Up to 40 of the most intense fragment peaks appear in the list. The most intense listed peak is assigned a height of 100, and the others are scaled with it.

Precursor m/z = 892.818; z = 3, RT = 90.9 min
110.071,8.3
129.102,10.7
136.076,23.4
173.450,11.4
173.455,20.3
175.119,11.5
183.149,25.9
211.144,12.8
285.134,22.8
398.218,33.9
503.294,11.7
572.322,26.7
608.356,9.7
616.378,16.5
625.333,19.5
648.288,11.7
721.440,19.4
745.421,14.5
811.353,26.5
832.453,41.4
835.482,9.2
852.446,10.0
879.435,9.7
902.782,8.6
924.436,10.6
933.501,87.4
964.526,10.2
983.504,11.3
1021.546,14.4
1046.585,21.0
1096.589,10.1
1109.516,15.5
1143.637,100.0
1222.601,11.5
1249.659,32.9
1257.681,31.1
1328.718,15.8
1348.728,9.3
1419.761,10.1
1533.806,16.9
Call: FHLPLLNEGLDVANPITSELNTLR 0.99
Chemical formula: C120H194N32O37
Monoisotopic mass: 2675.4283 Da
Intensity explained: 77%
Backbone bonds with an ion: 18 of 23
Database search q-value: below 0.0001
Protein's organism: Sulfurospirillum multivorans
Neutral mass: 2675.432 Da
Assigned peaks: 175.119: y(1), 503.294: y(4), 616.378: y(5), 745.421: y(6), 832.453: y(7), 933.501: y(8), 1046.585: y(9), 1143.637: y(10), 572.322: y(10) 2+, 1257.681: y(11), 1328.718: y(12), 285.134: b(2), 398.218: b(3), 608.356: b(5), 721.440: b(6), 835.482: b(7), 964.526: b(8), 1021.546: b(9), 1249.659: b(11), 625.333: b(11) 2+, 1348.728: b(12), 1419.761: b(13), 1533.806: b(14), 183.149: internal LP-CO, 211.144: internal LP, 110.071: imm(H)

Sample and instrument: The study's record names Sulfurospirillum multivorans and Sulfurospirillum cavolei NBRC 109482. Conditions of this sample: material: cells; extract: crude extract, short SDS gel cleanup. Enzyme used for proteolysis: trypsin. Acquired on Orbitrap Fusion with HCD.